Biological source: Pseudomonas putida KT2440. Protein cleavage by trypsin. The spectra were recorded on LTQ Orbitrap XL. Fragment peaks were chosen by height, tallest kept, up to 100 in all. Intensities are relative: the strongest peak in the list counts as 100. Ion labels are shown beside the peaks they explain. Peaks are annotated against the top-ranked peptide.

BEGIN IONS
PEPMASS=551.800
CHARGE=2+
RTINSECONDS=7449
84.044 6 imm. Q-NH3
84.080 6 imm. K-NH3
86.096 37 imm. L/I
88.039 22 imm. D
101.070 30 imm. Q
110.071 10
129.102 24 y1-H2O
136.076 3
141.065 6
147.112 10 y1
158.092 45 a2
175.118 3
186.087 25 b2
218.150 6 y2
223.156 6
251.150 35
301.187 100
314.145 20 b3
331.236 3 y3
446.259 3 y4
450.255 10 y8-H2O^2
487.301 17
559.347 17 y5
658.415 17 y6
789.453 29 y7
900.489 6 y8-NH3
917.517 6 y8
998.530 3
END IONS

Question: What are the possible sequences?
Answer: NAQMVLDIAK (prob. 99%)

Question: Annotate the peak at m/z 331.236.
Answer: m/z 331.236 is labelled y3, which refers to the last 3 residues (IAK), charge 1+.

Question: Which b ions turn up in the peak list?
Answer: b2 and b3.

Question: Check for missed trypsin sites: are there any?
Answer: No site was missed.